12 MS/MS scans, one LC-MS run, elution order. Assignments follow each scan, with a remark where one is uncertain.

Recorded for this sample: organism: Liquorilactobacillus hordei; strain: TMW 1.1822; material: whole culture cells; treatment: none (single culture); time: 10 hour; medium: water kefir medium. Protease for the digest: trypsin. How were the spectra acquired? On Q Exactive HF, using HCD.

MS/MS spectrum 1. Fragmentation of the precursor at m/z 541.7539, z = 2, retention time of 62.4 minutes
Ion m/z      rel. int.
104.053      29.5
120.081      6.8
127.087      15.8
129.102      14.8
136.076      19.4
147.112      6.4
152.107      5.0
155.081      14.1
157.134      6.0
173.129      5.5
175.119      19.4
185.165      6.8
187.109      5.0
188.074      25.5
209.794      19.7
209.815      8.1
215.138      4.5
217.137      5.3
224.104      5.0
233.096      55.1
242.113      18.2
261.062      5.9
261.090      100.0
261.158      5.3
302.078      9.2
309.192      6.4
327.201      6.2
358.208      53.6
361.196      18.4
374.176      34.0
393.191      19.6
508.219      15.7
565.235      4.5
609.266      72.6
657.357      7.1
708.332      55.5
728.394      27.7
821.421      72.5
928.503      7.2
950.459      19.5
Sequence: MELVTDSMR isolated at M+1 (prob. 0.99)
Peak identities: 104.053 [Imm-M], 175.119 [y1], 233.096 [a2], 261.090 [b2], 374.176 [b3], 393.191 [y3], 508.219 [y4], 609.266 [y5], 708.332 [y6], 821.421 [y7], 950.459 [y8]

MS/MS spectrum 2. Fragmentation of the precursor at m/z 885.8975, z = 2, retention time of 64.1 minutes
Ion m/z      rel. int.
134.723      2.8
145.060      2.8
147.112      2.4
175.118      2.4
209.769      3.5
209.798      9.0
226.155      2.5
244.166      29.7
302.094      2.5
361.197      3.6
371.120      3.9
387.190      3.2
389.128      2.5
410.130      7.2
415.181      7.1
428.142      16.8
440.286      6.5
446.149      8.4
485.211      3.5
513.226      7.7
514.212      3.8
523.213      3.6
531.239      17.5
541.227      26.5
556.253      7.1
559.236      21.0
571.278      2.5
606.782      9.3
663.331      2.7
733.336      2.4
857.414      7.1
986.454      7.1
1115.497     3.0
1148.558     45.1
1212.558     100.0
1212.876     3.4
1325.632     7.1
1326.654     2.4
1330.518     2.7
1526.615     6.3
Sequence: GTFTM[+15.9949]TMDHYEPVPK isolated at M+1 (prob. 0.45) / GTFTMTM[+15.9949]DHYEPVPK isolated at M+1 (prob. 0.05)
Peak identities (top candidate): 147.112 [y1], 226.155 [y2-H2O], 244.166 [y2], 440.286 [y4], 1115.497 [y9], 1330.518 [b11], 1526.615 [b13]

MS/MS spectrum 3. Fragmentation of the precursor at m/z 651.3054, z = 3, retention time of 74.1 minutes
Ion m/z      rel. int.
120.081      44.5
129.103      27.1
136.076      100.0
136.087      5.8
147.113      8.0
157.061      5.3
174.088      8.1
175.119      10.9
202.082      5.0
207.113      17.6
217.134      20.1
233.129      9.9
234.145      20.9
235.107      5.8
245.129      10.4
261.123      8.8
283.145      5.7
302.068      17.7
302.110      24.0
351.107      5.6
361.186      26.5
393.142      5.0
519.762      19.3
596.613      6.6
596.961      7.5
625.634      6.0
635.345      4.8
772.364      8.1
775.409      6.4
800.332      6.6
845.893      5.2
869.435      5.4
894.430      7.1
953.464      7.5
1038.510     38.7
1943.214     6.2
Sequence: YPFYNDLPGYKETESK isolated at M+1 (prob. 0.90)
Peak identities: 120.081 [Imm-F], 129.103 [y1-H2O], 136.076 [Imm-Y], 147.113 [y1], 217.134 [PF-CO internal], 233.129 [a2], 234.145 [y2], 245.129 [PF internal], 261.123 [b2], 361.186 [y6²⁺], 393.142 [YND internal], 519.762 [y9²⁺], 772.364 [y13²⁺], 800.332 [b6], 845.893 [y14²⁺], 894.430 [y15²⁺], 1038.510 [y9]

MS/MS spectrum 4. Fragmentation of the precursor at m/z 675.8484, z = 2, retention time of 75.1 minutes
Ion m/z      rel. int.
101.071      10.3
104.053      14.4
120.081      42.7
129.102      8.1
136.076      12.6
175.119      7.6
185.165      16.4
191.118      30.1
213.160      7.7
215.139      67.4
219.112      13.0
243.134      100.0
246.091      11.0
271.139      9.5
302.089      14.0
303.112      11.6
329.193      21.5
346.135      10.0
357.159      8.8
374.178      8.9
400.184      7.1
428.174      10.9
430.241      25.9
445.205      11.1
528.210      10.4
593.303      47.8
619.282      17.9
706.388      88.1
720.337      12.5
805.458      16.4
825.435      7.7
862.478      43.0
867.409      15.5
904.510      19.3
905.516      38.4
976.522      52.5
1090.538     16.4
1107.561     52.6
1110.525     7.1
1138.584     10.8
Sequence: LEMNGVLYTGPR isolated at M+1 (prob. 0.99)
Peak identities: 104.053 [Imm-M], 136.076 [Imm-Y], 175.119 [y1], 185.165 [VL-CO internal], 213.160 [VL internal], 215.139 [a2], 243.134 [b2], 246.091 [MN internal], 271.139 [NGV internal], 303.112 [MNG internal], 329.193 [y3], 374.178 [b3], 430.241 [y4], 528.210 [b5-NH3], 593.303 [y5], 706.388 [y6], 805.458 [y7], 862.478 [y8], 976.522 [y9], 1090.538 [y10-NH3], 1107.561 [y10]

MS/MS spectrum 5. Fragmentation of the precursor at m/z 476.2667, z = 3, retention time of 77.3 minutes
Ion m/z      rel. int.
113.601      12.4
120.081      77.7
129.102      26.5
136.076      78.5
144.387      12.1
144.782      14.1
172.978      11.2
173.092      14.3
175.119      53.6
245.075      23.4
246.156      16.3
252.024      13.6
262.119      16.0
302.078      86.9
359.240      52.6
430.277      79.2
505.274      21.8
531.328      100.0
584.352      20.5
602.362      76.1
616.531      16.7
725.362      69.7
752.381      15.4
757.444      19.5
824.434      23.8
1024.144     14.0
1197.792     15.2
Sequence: KGATFYGVATALAR isolated at M+1 (prob. 0.99)
Peak identities: 120.081 [b3-H2O²⁺], 136.076 [Imm-Y], 173.092 [AT internal], 175.119 [y1], 246.156 [y2], 359.240 [y3], 430.277 [y4], 505.274 [b5], 531.328 [y5], 584.352 [y6-H2O], 602.362 [y6], 725.362 [b7], 824.434 [b8]

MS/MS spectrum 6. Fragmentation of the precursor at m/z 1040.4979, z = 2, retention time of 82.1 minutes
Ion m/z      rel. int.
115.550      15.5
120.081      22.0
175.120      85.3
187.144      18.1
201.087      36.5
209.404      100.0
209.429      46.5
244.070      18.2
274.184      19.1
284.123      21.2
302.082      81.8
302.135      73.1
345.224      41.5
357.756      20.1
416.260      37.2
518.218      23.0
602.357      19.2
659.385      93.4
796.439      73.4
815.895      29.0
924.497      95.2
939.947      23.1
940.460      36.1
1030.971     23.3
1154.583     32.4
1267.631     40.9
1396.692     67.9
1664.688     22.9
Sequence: AETFSFEDLDQHGSVAAVR isolated at M+1 (prob. 0.99)
Peak identities: 120.081 [Imm-F], 175.120 [y1], 201.087 [b2], 274.184 [y2], 284.123 [b3-H2O], 302.135 [b3], 345.224 [y3], 416.260 [y4], 518.218 [b5-H2O], 602.357 [y6], 659.385 [y7], 796.439 [y8], 815.895 [y15²⁺], 924.497 [y9], 939.947 [y17²⁺], 1030.971 [p-H2O²⁺], 1267.631 [y12], 1396.692 [y13]

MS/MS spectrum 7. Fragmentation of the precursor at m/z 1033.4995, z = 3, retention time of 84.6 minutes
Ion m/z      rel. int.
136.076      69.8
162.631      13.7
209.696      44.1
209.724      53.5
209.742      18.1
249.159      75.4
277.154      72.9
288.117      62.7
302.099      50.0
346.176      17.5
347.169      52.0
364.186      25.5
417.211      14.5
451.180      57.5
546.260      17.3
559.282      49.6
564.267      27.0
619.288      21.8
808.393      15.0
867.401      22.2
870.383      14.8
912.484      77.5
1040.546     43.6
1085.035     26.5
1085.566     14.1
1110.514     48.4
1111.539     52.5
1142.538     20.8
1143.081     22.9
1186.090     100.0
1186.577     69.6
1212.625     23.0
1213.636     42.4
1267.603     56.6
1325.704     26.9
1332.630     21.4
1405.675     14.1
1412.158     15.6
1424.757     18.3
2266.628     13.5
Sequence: IYSAEYSDC[+57.0215]ADADLVVITAGAPQKPGETR isolated at M+1 (prob. 0.90)
Peak identities: 136.076 [Imm-Y], 249.159 [a2], 277.154 [b2], 288.117 [SAE internal], 302.099 [DAD internal], 346.176 [b3-H2O], 364.186 [b3], 417.211 [b4-H2O], 451.180 [YSAE internal], 546.260 [b5-H2O], 559.282 [y5], 564.267 [b5], 912.484 [y8], 1040.546 [y10], 1085.035 [y21²⁺], 1186.090 [y23²⁺], 1212.625 [y12], 1213.636 [y12 M+1], 1267.603 [y24²⁺], 1325.704 [y13]

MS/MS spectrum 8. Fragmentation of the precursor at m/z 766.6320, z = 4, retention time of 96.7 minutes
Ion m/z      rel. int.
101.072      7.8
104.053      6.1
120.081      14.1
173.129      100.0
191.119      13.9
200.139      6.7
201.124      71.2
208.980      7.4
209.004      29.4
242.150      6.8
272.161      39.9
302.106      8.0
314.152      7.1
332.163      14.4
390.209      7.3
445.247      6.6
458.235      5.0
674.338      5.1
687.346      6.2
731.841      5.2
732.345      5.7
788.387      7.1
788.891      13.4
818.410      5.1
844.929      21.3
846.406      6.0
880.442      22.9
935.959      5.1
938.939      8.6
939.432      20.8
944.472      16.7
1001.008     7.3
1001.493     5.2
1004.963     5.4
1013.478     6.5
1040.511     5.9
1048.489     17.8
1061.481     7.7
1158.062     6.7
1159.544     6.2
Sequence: ISMLSSQADQLQALIDSQAQRDEEKEK isolated at M+2 (prob. 0.85)
Peak identities: 101.072 [Imm-Q], 104.053 [Imm-M], 173.129 [a2], 201.124 [b2], 242.150 [QL internal], 314.152 [b3-H2O], 332.163 [b3], 445.247 [b4], 458.235 [y7-H2O²⁺], 674.338 [y11²⁺], 731.841 [y12²⁺], 732.345 [y12²⁺ M+1], 788.387 [y13²⁺], 788.891 [y13²⁺ M+1], 818.410 [b8], 844.929 [y14²⁺], 880.442 [y15²⁺], 935.959 [y16-NH3²⁺], 944.472 [y16²⁺], 1001.008 [y17²⁺], 1061.481 [b10], 1158.062 [y20²⁺]

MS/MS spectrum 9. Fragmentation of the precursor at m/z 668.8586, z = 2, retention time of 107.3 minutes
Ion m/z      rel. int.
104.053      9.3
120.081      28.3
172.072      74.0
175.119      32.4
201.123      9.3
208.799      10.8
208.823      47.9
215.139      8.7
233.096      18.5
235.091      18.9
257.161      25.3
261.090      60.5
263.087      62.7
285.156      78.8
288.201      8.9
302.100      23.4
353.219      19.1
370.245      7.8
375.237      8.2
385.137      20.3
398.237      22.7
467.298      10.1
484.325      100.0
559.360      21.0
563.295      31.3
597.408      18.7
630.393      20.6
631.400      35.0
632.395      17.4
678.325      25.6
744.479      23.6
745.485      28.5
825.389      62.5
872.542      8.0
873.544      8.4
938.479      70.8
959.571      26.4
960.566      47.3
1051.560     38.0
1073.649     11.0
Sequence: GNIILFDMGSLR isolated at M+1 (prob. 0.99)
Peak identities: 104.053 [Imm-M], 120.081 [Imm-F], 172.072 [b2], 175.119 [y1], 201.123 [SL internal], 257.161 [a3], 285.156 [b3], 288.201 [y2], 370.245 [a4], 375.237 [y3], 398.237 [b4], 563.295 [y5], 678.325 [y6], 825.389 [y7], 938.479 [y8], 1051.560 [y9]

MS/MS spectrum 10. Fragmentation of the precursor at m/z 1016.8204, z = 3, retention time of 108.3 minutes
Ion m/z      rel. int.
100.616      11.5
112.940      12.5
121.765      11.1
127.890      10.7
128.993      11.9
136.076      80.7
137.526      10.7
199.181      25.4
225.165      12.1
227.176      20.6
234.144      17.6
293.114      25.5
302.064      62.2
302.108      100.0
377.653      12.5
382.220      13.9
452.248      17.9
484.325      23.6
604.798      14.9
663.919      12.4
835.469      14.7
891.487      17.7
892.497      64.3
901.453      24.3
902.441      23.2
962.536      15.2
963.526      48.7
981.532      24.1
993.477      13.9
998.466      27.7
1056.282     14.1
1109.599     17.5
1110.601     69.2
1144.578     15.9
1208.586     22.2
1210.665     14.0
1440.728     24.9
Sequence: ILYEAFDSIKEETGNEPLEVFEEAM[+15.9949]K isolated at M+1 (prob. 0.60)
Peak identities: 136.076 [Imm-Y], 199.181 [a2], 227.176 [b2], 604.798 [y10²⁺], 998.466 [y8], 1208.586 [y10]

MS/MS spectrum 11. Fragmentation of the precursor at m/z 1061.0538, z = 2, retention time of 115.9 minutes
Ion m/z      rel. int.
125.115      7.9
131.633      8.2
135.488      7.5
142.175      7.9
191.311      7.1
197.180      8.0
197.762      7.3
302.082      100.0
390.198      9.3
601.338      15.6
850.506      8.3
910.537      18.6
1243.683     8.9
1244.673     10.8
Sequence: LFELNQMGEFPIVGQGLAR isolated at M+2 (prob. 0.55)
Peak identities: 390.198 [b3], 601.338 [y6], 910.537 [y9], 1243.683 [y12]

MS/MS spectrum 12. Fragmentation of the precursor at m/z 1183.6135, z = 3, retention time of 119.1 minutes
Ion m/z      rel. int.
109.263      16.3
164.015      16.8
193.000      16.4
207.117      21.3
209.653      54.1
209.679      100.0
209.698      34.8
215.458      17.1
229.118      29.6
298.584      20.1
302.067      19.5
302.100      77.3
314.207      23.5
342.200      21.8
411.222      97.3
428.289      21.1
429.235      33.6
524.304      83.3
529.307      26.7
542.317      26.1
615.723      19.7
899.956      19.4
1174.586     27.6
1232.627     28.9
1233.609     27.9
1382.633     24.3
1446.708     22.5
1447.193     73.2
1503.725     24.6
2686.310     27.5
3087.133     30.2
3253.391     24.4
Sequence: DLLSLLGASNVPVYEGLSHSSTTSNFTVQPVSAR isolated at M+2 (prob. 0.50) / DLLSLLGASN[+0.9840]VPVYEGLSHSSTTSNFTVQPVSAR isolated at M+1 (prob. 0.10)
Peak identities (top candidate): 229.118 [b2], 314.207 [a3], 342.200 [b3], 411.222 [b4-H2O], 429.235 [b4], 524.304 [b5-H2O], 529.307 [y5], 542.317 [b5], 1446.708 [y28²⁺]